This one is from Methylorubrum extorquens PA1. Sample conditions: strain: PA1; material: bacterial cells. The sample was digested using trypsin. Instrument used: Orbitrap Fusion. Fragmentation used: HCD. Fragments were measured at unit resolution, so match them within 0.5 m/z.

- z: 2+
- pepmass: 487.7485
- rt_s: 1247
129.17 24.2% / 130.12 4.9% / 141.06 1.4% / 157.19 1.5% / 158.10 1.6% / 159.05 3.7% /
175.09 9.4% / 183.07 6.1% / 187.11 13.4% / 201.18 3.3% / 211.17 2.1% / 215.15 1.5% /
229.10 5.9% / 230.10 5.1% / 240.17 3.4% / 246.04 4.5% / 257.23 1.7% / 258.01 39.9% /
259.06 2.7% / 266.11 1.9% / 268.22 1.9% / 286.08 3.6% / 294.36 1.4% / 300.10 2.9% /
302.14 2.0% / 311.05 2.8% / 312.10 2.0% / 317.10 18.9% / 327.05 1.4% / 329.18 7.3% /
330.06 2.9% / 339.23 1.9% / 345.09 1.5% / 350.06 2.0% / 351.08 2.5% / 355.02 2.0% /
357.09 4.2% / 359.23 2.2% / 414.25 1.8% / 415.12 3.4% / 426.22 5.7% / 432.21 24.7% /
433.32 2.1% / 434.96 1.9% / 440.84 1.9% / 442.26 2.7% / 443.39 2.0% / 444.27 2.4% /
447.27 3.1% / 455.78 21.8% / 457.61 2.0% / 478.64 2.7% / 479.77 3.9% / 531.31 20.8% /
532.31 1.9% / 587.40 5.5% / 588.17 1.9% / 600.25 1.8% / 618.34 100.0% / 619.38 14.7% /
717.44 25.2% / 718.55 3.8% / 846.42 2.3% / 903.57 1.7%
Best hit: AGEVSVDAAR [0.99]
Calculated mass: 973.4829 Da | Intensity explained: 70% | Bond coverage: 8 of 9 | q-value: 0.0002 | Observed mass: 973.482 Da | Order taken from the database: A1-G2
Peak annotations: 129.17 b(2) | 175.09 y(1) | 229.10 y(2)-NH3 | 240.17 b(3)-H2O | 246.04 y(2) | 258.01 b(3) | 300.10 y(3)-NH3 | 317.10 y(3) | 329.18 a(4) | 357.09 b(4) | 359.23 y(7)(2+) | 426.22 b(5)-H2O | 432.21 y(4) | 433.32 y(4)+i | 444.27 b(5) | 531.31 y(5) | 532.31 y(5)+i | 618.34 y(6) | 619.38 y(6)+i | 717.44 y(7) | 718.55 y(7)+i | 846.42 y(8)